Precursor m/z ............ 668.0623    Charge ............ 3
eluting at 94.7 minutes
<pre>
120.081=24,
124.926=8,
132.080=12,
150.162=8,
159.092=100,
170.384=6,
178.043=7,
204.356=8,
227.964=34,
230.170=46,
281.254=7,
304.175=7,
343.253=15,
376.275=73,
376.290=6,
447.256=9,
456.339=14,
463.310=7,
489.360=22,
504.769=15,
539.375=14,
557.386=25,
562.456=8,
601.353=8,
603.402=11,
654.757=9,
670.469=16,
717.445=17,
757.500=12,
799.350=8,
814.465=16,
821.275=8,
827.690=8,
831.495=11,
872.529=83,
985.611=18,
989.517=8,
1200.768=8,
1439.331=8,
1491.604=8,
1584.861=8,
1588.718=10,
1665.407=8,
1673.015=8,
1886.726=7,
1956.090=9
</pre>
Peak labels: 376.275 [y1 +K(+229.16)], 489.360 [y2 +L], 603.402 [y3 +N], 717.445 [y4 +N], 831.495 [y5 +N], 343.253 [b1 +(+229.16)-I], 456.339 [b2 +L], 557.386 [b3 +T], 670.469 [b4 +I], 757.500 [b5 +S], 872.529 [b6 +D], 985.611 [b7 +L], 814.465 [y5-NH3], 539.375 [b3-H2O], 159.092 [immonium W], 230.170 [tag ion]
Candidate: (+229.16)-ILTISDLWNNNLK(+229.16) [99%]
Chemical formula: C86[13C]8H154N20[15N]2O25
Calculated mass: 2001.1665 Da
Mass error: -0.7 ppm
Intensity explained: 63%
Protein: Eukaryotic translation initiation factor 4G1, isoform B (eIF4G1, A8DZ29)
Position in protein: 1675-1687
Precursor neutral mass: 2001.165 Da

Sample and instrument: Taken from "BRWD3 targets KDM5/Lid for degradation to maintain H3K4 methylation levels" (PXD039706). The sample derives from Drosophila melanogaster. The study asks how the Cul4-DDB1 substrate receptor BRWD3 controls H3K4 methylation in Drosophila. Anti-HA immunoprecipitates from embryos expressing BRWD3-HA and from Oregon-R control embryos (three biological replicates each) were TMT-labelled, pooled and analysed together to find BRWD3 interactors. Sample conditions: material: embryos; time: 18-24 h after egg laying; extract: anti-HA immunoprecipitation; mixed conditions: BRWD3-HA IP and Oregon-R control IP, 3 replicates each. Enzyme: trypsin. Setup: Orbitrap Fusion, HCD.